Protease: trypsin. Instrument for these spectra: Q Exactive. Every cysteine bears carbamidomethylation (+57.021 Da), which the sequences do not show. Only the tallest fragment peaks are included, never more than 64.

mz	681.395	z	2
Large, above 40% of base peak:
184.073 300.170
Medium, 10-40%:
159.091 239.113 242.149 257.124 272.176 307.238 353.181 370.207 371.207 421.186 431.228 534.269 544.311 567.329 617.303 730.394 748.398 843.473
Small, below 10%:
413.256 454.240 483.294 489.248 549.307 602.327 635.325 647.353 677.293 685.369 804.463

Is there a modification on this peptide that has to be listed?
None.

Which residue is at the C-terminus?
Leucine or isoleucine [L/I].

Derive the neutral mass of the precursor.
Computed: 1360.775 Da. Method: (m/z − 1.00728) × 2.

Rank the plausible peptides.
LWAYLTIQQLL
Estimated confidence: 99%
Close rivals: none close

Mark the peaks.
m/z 300.17: b2
m/z 371.21: b3
m/z 534.27: b4
m/z 647.35: b5
m/z 748.40: b6
m/z 483.29: y4-H2O
m/z 730.39: b6-H2O
m/z 843.47: b7-H2O
m/z 272.18: a2
m/z 370.21: internal IQQ
m/z 421.19: internal WAY
m/z 159.09: immonium W